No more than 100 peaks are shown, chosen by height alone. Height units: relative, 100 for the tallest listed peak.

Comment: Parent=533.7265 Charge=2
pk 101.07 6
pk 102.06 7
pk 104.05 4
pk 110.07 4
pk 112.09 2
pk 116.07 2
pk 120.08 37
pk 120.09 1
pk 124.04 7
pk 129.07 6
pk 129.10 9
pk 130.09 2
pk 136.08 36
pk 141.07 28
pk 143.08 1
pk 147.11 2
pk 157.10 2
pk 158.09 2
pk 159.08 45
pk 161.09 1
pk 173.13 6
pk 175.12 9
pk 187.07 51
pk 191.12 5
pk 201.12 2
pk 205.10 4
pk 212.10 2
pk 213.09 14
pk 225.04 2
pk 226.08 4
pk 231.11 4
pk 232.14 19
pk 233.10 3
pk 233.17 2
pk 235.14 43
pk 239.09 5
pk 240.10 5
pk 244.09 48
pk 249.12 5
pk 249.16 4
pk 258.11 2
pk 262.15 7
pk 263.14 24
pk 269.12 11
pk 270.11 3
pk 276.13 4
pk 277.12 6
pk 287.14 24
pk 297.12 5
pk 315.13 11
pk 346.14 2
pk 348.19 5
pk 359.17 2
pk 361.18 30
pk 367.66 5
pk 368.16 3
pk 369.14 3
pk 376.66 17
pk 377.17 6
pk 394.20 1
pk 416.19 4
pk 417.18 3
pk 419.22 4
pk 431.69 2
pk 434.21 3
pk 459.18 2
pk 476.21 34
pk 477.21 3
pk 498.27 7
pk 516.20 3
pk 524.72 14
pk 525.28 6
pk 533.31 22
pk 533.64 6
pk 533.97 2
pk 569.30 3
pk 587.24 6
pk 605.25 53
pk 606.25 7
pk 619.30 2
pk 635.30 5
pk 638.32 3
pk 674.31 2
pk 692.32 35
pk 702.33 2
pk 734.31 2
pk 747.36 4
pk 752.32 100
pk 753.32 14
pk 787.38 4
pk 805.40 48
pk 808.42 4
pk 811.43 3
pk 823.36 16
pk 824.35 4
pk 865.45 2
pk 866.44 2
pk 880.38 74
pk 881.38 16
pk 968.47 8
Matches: {"GEGAFEDEGR": "very high, 99%"}
PTMs: none
Elemental formula: C43H63N13O19
Calculated mass: 1065.4363 Da
Bond coverage: 8 of 9
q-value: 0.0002
Protein match: Nuclear transport factor 2 (Ntf2) domain-containing protein (BN1205_103690, B9PP21)
Species: Toxoplasma gondii
Precursor neutral mass: 1065.438 Da
Order not shown by the fragments: G1-E2
Annotated peaks:
  101.07 int(GA-CO)
  102.06 immonium E
  112.09 immonium R-NH3
  120.08 immonium F
  129.07 int(GA)
  158.09 y1-NH3
  159.08 a2
  175.12 y1
  187.07 b2
  226.08 b3-H2O
  232.14 y2
  240.10 int(EGA-H2O)
  244.09 b3
  249.12 int(FE-CO)
  258.11 int(EGA)
  276.13 int(GAF)
  277.12 int(FE)
  287.14 a4
  297.12 b4-H2O
  315.13 b4
  361.18 y3
  367.66 y6-H2O²⁺
  368.16 y6-H2O²⁺ M+1
  376.66 y6²⁺
  431.69 y8-H2O²⁺
  459.18 y4-NH3
  476.21 y4
  477.21 y4 M+1
  524.72 prec-H2O²⁺
  587.24 y5-H2O
  605.25 y5
  606.25 y5 M+1
  734.31 y6-H2O
  752.32 y6
  753.32 y6 M+1
  823.36 y7
  880.38 y8
  881.38 y8 M+1

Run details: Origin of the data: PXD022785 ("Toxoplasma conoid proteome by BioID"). Sample origin: Toxoplasma gondii RH. Experimental condition: strain: RH Δku80 TATi; material: tachyzoites; treatment: biotin; dose: 150 µM; time: 24 h; medium: ED1 medium in human foreskin fibroblasts; extract: streptavidin pulldown. Digestion enzyme: trypsin. Analysis was carried out on Q Exactive.